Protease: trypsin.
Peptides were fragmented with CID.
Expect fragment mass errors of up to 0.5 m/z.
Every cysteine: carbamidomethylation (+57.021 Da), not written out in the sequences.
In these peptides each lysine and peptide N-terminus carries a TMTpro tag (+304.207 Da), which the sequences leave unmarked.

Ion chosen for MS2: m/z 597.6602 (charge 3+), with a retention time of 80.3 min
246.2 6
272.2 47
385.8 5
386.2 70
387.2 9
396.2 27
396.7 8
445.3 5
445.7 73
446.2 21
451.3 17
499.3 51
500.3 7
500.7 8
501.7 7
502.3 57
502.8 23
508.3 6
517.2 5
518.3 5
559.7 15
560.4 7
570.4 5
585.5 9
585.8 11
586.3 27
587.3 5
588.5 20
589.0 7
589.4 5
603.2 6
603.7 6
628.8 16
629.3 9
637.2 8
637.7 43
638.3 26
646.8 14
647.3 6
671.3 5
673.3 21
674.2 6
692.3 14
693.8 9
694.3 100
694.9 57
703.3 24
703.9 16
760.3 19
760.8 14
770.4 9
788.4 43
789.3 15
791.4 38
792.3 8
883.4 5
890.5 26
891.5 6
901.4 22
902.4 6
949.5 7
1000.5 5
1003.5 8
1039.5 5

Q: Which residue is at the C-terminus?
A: Arginine [R].

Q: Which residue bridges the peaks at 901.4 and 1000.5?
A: Between the peaks lies a gap of 99.1, matching valine (V), for which the residue mass is 99.1.

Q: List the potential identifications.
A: GGSWVVIDSSINPR
P(correct): 0.99

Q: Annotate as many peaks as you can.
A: 272.2 y2+, 385.8 y7-H2O++, 386.2 y3+, 387.2 y3+ isotope, 396.2 b5++, 445.7 b6++, 451.3 y8++, 499.3 y4+, 500.3 y4+ isotope, 500.7 y9++, 502.3 b7++, 559.7 b8++, 586.3 y5+, 587.3 y5+ isotope, 603.2 b9++, 637.7 b10-H2O++, 646.8 b10++, 673.3 y6+, 674.2 y6+ isotope, 692.3 b4+, 694.3 b11-H2O++, 703.3 b11++, 760.3 b12++, 788.4 y7+, 789.3 y7+ isotope, 791.4 b5+, 792.3 b5+ isotope, 883.4 y8-H2O+, 890.5 b6+, 891.5 b6+ isotope, 901.4 y8+, 902.4 y8+ isotope, 1000.5 y9+, 1003.5 b7+

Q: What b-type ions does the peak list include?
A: b4, b5, b6, b7, b8, b9, b10, b11 and b12.

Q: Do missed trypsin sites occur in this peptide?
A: No site was missed.

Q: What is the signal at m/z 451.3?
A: Peak at m/z 451.3, assigned y8++: the last 8 residues (IDSSINPR), charge 2+.